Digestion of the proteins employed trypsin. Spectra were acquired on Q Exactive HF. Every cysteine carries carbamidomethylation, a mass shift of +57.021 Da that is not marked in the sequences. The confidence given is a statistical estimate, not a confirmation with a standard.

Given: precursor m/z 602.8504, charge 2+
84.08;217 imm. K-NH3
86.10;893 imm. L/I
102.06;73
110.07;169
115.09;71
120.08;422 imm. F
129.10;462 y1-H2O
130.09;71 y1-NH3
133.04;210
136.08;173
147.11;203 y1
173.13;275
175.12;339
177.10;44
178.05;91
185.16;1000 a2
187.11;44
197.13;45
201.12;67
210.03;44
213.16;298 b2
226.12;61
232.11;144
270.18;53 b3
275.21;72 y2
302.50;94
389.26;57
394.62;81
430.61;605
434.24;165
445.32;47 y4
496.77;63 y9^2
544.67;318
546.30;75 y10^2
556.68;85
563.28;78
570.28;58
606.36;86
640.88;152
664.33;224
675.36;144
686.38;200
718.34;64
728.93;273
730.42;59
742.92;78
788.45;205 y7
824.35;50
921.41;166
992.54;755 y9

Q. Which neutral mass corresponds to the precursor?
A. The expression (m/z − 1.00728) × 2 evaluates to 1203.686 Da.

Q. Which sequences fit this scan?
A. LVGFIDDAVKK
Assignment confidence: very strong, 99%